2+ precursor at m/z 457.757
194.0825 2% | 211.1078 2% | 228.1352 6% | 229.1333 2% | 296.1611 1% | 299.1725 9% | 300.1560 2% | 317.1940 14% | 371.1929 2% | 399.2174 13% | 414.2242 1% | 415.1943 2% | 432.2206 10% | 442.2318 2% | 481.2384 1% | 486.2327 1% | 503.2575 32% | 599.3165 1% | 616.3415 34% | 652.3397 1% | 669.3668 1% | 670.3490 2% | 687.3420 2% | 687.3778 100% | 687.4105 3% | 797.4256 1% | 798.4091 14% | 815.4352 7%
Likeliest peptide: LNAAVEAAR
Match confidence: 98%
Other contenders: none in contention
Modified residues: none | Chemical formula: C38H67N13O13 | Share of listed intensity explained: 65% | Bonds covered: 4 of 8 | Precursor neutral mass: 913.499 Da | Termini: one end was not made by the enzyme
Fragment assignments: 317.1940 [y3 +AAR]; 616.3415 [y6 +AVE]; 687.3778 [y7 +A]; 228.1352 [b2 +LN]; 299.1725 [b3 +A]; 669.3668 [b7]; 229.1333 [y2-NH3]; 599.3165 [y6-NH3]; 670.3490 [y7-NH3]; 211.1078 [b2-NH3]; 652.3397 [b7-NH3]; 300.1560 [int AVE]; 371.1929 [int AAVE]

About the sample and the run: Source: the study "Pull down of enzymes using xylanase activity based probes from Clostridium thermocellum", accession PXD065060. Source organism: Acetivibrio thermocellus DSM 2360. The sample: strain: DSM 2360; material: secretome; medium: MTC medium with cellobiose. The proteins had been digested by trypsin. The mass spectrometer was timsTOF HT.